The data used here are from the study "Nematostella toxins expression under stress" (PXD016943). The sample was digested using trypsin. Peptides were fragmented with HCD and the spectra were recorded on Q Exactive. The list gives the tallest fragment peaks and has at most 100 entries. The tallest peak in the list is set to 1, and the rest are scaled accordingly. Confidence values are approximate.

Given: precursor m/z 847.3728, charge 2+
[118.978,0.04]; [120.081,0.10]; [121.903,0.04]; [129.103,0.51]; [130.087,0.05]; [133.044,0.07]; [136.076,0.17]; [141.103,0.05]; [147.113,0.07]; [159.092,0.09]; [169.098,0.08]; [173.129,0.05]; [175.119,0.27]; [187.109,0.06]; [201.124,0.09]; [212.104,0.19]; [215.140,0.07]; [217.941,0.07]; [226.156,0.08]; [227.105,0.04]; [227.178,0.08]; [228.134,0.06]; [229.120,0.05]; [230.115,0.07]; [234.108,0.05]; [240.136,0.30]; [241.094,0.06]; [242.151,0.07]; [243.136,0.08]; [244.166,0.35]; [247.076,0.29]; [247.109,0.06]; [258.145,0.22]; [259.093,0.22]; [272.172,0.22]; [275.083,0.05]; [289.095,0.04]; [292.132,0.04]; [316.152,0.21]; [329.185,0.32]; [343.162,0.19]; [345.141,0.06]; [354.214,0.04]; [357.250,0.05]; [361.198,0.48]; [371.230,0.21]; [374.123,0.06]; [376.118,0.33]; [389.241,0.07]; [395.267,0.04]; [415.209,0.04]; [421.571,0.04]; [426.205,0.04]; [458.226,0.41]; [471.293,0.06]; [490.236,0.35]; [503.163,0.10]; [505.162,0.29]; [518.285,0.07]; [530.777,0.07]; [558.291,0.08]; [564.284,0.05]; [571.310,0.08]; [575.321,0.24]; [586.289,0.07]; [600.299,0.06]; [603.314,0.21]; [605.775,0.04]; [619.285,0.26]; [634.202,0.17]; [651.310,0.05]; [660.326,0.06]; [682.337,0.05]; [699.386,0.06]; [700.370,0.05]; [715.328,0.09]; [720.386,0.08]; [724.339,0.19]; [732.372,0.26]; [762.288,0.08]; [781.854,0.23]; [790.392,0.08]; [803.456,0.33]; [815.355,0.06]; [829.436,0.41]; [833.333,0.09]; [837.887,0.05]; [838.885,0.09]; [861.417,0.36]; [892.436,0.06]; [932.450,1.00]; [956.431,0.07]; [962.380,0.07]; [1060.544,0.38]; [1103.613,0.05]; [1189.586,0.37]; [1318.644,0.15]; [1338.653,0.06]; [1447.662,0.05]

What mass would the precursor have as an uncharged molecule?
1692.731 Da, obtained as 2 × (m/z − 1.00728).

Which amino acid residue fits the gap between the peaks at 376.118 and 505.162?
The gap comes to 129.044. The residue that fits is glutamate (E), residue mass 129.043.

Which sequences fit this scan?
MDEEEKAEIEEWR [90%]

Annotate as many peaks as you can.
932.450: y7, 361.198: y2, 458.226: int(EEKA), 1060.544: y8, 1189.586: y9, 861.417: y6, 490.236: y3, 376.118: b3, 329.185: int(EKA), 240.136: int(EK-H2O), 505.162: b4, 247.076: b2, 175.119: y1, 732.372: y5, 619.285: y4, 781.854: y12^2, 259.093: int(EE), 258.145: int(EK), 724.339: y11^2, 634.202: b5, 1318.644: y10, 503.163: int(DEEE), 833.333: b7, 159.092: imm W, 243.136: int(EI), 762.288: b6, 586.289: y9-H2O^2, 530.777: y8^2, 962.380: b8, 215.140: int(EI-CO), 374.123: int(DEE), 651.310: y10-NH3^2, 1447.662: y11